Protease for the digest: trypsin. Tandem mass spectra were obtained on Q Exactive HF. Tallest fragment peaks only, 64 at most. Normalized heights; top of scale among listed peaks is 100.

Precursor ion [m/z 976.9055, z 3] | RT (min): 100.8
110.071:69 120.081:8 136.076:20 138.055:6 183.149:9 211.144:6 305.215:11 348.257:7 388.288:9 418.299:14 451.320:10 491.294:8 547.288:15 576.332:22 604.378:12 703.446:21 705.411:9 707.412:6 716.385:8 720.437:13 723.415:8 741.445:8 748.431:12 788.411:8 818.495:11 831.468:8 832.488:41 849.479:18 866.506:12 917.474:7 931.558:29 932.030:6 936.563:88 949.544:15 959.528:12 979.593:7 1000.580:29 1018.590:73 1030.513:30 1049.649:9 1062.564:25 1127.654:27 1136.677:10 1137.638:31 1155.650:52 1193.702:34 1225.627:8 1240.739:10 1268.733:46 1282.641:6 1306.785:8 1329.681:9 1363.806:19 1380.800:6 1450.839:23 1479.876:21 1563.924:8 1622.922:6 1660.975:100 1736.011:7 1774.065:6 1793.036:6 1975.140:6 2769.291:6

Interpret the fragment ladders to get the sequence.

Precursor m/z 976.9055 at 3+ works out to 2927.695 Da neutral mass.

y ladder from the C-terminus, baseline water + proton = 19.018:
y ion 936.563: +917.545 = an unread stretch
y ion 1049.649: +113.086 = L/I
y ion 1136.677: +87.028 = S
y ion 1193.702: +57.025 = G
y ion 1306.785: +113.083 = L/I
y ion 1363.806: +57.021 = G
y ion 1450.839: +87.033 = S
y ion 1563.924: +113.085 = L/I
y ion 1660.975: +97.051 = P
y ion 1774.065: +113.090 = L/I
Difference between MH+ and the last y ion: 1154.64 = an unread stretch

b series, reading in from the N-terminus, initial value a proton (1.007):
b1 491.294: +490.287 = W with the terminal +304.21
b2 604.378: +113.084 = L/I
b3 703.446: +99.068 = V
b4 832.488: +129.042 = E
b5 931.558: +99.070 = V
b6 1018.590: +87.032 = S
b7 1155.650: +137.060 = H
b8 1268.733: +113.083 = L/I
b ion 1622.922: +354.189 = an unread stretch
b ion 1736.011: +113.089 = L/I
b ion 1793.036: +57.025 = G

Reading, N- to C-terminus: [+304.2071]-WLVEVSHLPLSGLGSL<917.545> (unresolved stretches are given as masses). L is written for L/I.

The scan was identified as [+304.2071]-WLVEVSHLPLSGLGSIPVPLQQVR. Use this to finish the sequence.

PVPLQQVR accounts for the 917.545 gap (calc. 917.545).
Its calculated mass is 2927.692 Da, and the precursor gives 2927.695.

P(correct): 0.99
Marked peaks: [(110.07, "imm(H)"), (183.15, "internal-LP-CO"), (211.14, "internal-LP"), (305.22, "tag ion"), (491.29, "b1"), (604.38, "b2"), (703.45, "b3"), (723.42, "y6-NH3"), (832.49, "b4"), (931.56, "b5"), (936.56, "y8"), (1000.58, "b6-H2O"), (1018.59, "b6"), (1049.65, "y9"), (1127.65, "a7"), (1136.68, "y10"), (1137.64, "b7-H2O"), (1155.65, "b7"), (1193.70, "y11"), (1240.74, "a8"), (1268.73, "b8"), (1306.79, "y12"), (1363.81, "y13"), (1450.84, "y14"), (1563.92, "y15"), (1622.92, "b12"), (1660.98, "y16"), (1736.01, "b13"), (1774.07, "y17"), (1793.04, "b14"), (1975.14, "b16-H2O")]